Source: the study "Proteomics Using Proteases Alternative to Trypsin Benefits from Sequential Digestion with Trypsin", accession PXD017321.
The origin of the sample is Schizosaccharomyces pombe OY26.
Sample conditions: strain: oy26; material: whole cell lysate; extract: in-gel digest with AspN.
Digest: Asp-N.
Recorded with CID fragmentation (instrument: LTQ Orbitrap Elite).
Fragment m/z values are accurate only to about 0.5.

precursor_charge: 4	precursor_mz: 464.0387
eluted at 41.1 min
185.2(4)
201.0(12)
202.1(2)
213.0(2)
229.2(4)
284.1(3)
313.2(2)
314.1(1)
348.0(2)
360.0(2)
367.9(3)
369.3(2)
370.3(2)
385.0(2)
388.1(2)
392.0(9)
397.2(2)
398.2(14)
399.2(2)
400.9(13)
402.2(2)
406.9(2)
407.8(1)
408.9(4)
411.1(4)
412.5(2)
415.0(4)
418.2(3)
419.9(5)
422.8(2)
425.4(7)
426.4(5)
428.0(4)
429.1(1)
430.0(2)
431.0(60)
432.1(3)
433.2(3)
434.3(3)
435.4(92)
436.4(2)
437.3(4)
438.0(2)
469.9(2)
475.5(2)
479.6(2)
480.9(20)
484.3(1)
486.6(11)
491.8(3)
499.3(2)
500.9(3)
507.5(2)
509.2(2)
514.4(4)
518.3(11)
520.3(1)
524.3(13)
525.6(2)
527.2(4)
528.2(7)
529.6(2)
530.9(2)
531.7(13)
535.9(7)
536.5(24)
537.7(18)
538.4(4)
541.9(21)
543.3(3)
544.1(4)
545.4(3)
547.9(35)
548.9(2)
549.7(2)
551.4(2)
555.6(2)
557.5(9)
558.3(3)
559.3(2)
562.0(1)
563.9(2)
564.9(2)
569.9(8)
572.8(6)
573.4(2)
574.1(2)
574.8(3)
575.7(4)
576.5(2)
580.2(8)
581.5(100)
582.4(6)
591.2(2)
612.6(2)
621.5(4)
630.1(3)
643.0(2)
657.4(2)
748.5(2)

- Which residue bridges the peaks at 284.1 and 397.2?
  With a residue mass of 113.1, leucine or isoleucine (L/I) matches the gap of 113.1.

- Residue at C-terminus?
  K, that is, lysine.

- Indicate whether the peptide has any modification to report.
  None to report.

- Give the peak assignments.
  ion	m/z
y6++	400.9
y9++ +LAE	557.5
y12+++ +SKK	486.6
y13+++ +I	524.3
y14+++ +A	547.9
y15+++ +P	580.2
b2 +DP	213.0
b3 +A	284.1
b4 +I	397.2
b15+++	569.9
b10-H2O++ or y13-H2O+++	518.3

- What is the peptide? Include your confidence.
  DPAISKKLAEIRQKKK - 99%

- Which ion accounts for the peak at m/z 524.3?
  The ion y13+++ accounts for m/z 524.3: the last 13 residues (ISKKLAEIRQKKK), charge 3+.

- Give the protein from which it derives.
  40 kDa peptidyl-prolyl cis-trans isomerase (wis2, Q11004), residues 326 to 341.